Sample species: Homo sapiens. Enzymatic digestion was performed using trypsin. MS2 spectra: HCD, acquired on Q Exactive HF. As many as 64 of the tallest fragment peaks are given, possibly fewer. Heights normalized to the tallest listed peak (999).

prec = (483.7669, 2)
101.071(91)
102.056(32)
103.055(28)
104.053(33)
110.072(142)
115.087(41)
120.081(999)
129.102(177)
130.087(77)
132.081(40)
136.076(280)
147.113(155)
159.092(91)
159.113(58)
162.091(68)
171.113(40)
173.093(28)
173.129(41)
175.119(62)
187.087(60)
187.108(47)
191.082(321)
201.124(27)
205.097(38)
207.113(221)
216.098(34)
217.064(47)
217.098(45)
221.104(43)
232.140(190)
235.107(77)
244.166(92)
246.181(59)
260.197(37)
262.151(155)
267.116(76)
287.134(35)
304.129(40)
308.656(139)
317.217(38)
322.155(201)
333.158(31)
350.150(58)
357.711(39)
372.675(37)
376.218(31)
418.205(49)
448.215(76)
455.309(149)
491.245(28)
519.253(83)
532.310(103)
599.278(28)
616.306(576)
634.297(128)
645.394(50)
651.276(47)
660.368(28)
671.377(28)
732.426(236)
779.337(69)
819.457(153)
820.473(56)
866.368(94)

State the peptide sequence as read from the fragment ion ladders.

Precursor record: m/z 483.7669 | charge 2+ | neutral mass 965.519 Da.

y-ion ladder, read starting at the C-terminus, from H2O plus a proton (19.018):
y1 147.113: +128.095 = K
y2 246.181: +99.068 = V
y3 317.217: +71.036 = A
y5 532.310: +215.093 = a gap that fits N + T, or Q + S (order open)
y6 645.394: +113.084 = L/I
y7 732.426: +87.032 = S
y8 819.457: +87.031 = S
Delta mass, final y ion to intact peptide (MH+): 147.07 = F

The steps fix FSSL{215.093}AVK, where a mass stands for residues that they leave open. L = Leu or Ile.

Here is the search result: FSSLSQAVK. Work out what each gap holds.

215.093 = SQ (calculated 215.091)
Calculated mass 965.518 Da; observed 965.519 Da.

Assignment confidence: 0.99
Peak identities: y1 at 147.11, y2 at 246.18, y3 at 317.22, y5 at 532.31, y6 at 645.39, y7 at 732.43, y8 at 819.46, b2 at 235.11, y1-H2O at 129.10, y1-NH3 at 130.09, y7-H2O++ at 357.71, b2-H2O at 217.10, b3-H2O at 304.13, a2 at 207.11, internal SQA at 287.13, Imm-Q at 101.07, Imm-F at 120.08